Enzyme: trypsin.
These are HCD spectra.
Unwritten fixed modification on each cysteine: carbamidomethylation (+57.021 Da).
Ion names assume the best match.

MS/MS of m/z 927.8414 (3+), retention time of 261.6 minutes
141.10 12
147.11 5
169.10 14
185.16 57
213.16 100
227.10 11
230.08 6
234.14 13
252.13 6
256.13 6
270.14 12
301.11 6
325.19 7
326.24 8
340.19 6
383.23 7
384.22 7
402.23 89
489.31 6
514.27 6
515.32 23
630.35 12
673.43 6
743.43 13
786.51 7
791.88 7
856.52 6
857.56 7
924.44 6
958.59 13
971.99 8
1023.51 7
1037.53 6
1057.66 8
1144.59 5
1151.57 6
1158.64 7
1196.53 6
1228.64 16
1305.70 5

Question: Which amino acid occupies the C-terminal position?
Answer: K = lysine.

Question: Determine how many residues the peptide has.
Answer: A total of 25 residues.

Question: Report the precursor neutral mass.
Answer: Neutral mass = 3 × (m/z − 1.00728) = 2780.502 Da.

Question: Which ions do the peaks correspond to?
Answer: 141.10: internal PA-CO; 147.11: y1+; 169.10: internal PA; 185.16: a2+; 213.16: b2+; 234.14: y2+; 252.13: internal PAT-H2O; 256.13: internal PAS; 270.14: internal PAT; 326.24: b3+; 383.23: internal LPAT; 384.22: y4-H2O+; 402.23: y4+; 514.27: internal PATLM; 515.32: y5+; 630.35: y6+; 743.43: y7+; 856.52: y8+; 1037.53: y18++; 1144.59: y20++; 1158.64: y11+; 1228.64: y22++; 1305.70: y12+

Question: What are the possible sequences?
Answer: VLLPATLMLCHVQFSNTLLDIPASK [almost certain]

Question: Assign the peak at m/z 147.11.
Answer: The m/z 147.11 peak is y1+, meaning the last residue (K), charge 1+.

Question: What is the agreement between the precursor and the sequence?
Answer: The calculated m/z is 927.8396, so the error is +2.0 ppm.